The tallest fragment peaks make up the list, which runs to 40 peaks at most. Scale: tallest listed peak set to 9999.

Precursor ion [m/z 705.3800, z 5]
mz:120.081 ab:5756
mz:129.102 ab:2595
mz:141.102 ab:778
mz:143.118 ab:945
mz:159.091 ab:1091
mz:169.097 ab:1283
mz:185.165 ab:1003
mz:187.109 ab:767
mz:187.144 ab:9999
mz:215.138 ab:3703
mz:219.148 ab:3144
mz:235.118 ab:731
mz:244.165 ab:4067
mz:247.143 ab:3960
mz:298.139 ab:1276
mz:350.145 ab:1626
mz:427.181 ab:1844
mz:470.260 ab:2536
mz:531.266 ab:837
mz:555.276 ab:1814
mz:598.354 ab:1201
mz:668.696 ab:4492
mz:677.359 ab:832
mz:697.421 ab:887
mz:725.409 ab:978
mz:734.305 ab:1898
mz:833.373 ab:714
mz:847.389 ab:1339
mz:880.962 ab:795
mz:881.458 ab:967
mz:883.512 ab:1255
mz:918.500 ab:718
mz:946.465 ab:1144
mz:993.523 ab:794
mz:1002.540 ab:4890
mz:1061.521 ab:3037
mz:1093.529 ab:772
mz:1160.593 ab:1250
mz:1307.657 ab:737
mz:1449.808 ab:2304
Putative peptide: TILPHDPTADVFVIPAEEKPVEIQWVKPEPK (confidence 0.90)
PTMs: none; Elemental formula: C165H256N38O47; Matched intensity: 86%; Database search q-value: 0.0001; Observed mass: 3521.864 Da; Order not shown by the fragments: T1-I2, L3-D6, P7-D10, V13-I14, P15-A16, E17-K19, P20-W25, P30-K31
Assigned peaks:
mz:120.081 ab:5756 [F immonium]
mz:129.102 ab:2595 [y1-H2O]
mz:141.102 ab:778 [int PA-CO]
mz:143.118 ab:945 [?]
mz:159.091 ab:1091 [W immonium]
mz:169.097 ab:1283 [int PA]
mz:185.165 ab:1003 [?]
mz:187.109 ab:767 [y3++]
mz:187.144 ab:9999 [a2]
mz:215.138 ab:3703 [b2]
mz:219.148 ab:3144 [int VF-CO]
mz:235.118 ab:731 [int PH]
mz:244.165 ab:4067 [y2]
mz:247.143 ab:3960 [int VF]
mz:298.139 ab:1276 [int PAE]
mz:350.145 ab:1626 [int PHD]
mz:427.181 ab:1844 [int PAEE]
mz:470.260 ab:2536 [y4]
mz:531.266 ab:837 [b10++]
mz:555.276 ab:1814 [int PAEEK]
mz:598.354 ab:1201 [y5]
mz:668.696 ab:4492 [y17+++]
mz:677.359 ab:832 [b6]
mz:697.421 ab:887 [y6]
mz:725.409 ab:978 [y12++]
mz:734.305 ab:1898 [?]
mz:833.373 ab:714 [?]
mz:847.389 ab:1339 [?]
mz:880.962 ab:795 [?]
mz:881.458 ab:967 [?]
mz:883.512 ab:1255 [?]
mz:918.500 ab:718 [y15++]
mz:946.465 ab:1144 [?]
mz:993.523 ab:794 [?]
mz:1002.540 ab:4890 [y17++]
mz:1061.521 ab:3037 [b10]
mz:1093.529 ab:772 [?]
mz:1160.593 ab:1250 [b11]
mz:1307.657 ab:737 [b12]
mz:1449.808 ab:2304 [y12]

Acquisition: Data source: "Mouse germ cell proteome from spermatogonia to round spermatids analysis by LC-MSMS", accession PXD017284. Species sampled: Mus musculus. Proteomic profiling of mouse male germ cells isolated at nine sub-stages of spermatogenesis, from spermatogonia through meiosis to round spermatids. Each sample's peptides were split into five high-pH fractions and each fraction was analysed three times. The sample: material: male germ cells; fraction: fraction 3. For digestion, trypsin was used. Fragment spectra were generated by HCD and measured on Q Exactive HF.